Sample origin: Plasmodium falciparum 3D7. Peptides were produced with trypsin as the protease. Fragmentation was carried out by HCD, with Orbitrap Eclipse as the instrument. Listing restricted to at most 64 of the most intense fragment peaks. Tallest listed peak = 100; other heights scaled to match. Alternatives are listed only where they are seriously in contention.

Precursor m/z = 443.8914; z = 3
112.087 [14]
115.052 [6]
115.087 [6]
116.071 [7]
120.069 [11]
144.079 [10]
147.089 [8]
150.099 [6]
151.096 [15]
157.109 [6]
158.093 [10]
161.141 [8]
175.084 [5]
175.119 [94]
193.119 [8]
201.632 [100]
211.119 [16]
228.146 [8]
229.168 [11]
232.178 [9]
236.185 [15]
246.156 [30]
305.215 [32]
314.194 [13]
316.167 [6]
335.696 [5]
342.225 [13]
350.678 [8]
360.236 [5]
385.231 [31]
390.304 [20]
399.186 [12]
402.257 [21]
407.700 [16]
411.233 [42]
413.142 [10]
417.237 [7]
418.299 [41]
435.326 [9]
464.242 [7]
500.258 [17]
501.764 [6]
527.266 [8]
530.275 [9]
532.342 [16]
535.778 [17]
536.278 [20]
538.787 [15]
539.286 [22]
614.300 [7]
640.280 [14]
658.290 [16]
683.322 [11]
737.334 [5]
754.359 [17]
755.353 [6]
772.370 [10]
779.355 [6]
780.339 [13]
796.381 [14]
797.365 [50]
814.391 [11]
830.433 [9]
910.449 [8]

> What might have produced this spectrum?
(tmtpro)-LNS(ph)NDARR
Match confidence: confident

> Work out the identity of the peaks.
112.087 is imm R-NH3, 157.109 is y1-H2O, 158.093 is y1-NH3, 175.119 is y1, 193.119 is y3-NH3 2+, 201.632 is y3 2+, 228.146 is int(AR), 305.215 is tag ion, 314.194 is y2-NH3, 316.167 is y5 2+, 350.678 is y6-H3PO4 2+, 385.231 is y3-NH3, 390.304 is a1, 402.257 is y3, 407.700 is y7-H3PO4 2+, 411.233 is prec-H3PO4 3+, 418.299 is b1, 500.258 is y4-NH3, 532.342 is b2, 614.300 is y5-NH3, 814.391 is y7-H3PO4, 830.433 is b5-H3PO4

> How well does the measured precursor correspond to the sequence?
Calculated m/z 443.8914 implies an error of +0.1 ppm.

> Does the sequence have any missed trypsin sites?
Missed sites: 1, after R7.

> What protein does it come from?
CUGBP Elav-like family member 2, putative (PF3D7_1409800, Q8ILZ7), residues 498 to 505.